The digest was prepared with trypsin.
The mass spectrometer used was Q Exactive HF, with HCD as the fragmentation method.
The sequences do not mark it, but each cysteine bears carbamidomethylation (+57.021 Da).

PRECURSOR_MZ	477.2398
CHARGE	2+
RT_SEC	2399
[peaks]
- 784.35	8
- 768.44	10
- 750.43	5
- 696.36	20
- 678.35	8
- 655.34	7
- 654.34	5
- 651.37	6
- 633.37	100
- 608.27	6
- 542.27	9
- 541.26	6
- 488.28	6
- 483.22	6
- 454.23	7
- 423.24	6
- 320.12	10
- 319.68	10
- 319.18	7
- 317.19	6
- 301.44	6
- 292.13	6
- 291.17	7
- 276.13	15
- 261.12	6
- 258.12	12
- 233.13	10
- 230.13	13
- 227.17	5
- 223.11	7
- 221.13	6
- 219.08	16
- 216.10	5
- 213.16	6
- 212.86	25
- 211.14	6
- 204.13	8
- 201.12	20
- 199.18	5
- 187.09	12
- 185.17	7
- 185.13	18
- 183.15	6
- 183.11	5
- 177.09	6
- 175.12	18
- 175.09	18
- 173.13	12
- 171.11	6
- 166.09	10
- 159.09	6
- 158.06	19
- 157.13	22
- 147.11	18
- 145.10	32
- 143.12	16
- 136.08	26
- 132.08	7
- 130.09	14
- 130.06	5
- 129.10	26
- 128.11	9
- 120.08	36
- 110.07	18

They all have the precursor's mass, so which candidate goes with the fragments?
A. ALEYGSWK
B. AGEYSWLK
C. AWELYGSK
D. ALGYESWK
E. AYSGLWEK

Option C, AWELYGSK. Count the b and y ions that match: 2 for A, 2 for B, 5 for C, 2 for D and 1 for E.

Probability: 0.95
Explained peaks:
147.11	y1
291.17	y3
454.23	y4
696.36	y6
258.12	b2
129.10	y1-H2O
130.09	y1-NH3
678.35	y6-H2O
230.13	a2
136.08	imm Y
159.09	imm W